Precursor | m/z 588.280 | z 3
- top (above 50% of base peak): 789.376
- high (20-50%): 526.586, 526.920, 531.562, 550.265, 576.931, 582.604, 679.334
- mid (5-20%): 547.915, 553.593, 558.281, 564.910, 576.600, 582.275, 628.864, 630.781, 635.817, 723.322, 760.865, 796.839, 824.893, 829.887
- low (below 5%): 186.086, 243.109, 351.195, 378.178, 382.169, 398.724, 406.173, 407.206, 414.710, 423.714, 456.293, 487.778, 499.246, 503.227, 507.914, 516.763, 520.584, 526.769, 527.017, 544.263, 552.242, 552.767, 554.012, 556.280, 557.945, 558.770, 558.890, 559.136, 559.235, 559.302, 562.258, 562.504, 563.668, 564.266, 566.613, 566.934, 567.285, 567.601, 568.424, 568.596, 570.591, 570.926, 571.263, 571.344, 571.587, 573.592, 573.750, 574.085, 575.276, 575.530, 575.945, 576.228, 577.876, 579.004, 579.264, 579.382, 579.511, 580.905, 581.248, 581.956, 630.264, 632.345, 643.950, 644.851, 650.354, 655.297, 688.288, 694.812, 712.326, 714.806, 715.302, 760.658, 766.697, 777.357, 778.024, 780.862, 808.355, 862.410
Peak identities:
351.195 → y5++
516.763 → y8++
567.285 → y9++
635.817 → y10++
679.334 → y11++
760.865 → y12++
789.376 → y13++
526.586 → y13+++
824.893 → y14++
550.265 → y14+++
186.086 → b2
243.109 → b3
406.173 → b4
630.264 → b6
407.206 → y6-NH3++
558.281 → y9-H2O++
558.770 → y9-NH3++
780.862 → y13-NH3++
378.178 → a4
582.275 → precursor-H2O+++
582.604 → precursor-NH3+++
526.920 → y13+++ M+1
Interpretation: NAGYSHTTTEWSRPR - high
Modified residues: none | Chemical formula: C75H111N25O25 | Backbone bonds with an ion: 8 of 14 | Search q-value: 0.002

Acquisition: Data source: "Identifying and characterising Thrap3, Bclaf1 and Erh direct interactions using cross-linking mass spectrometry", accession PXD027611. This one is from Mus musculus. Recorded for this sample: strain: mouse embryonic stem cells; material: nuclear extract; treatment: DSSO cross-linking; extract: anti-ARID1A immunoprecipitation, high-pH reversed-phase fractionated. The digest was prepared with trypsin. Acquisition: CID on Orbitrap Fusion Lumos.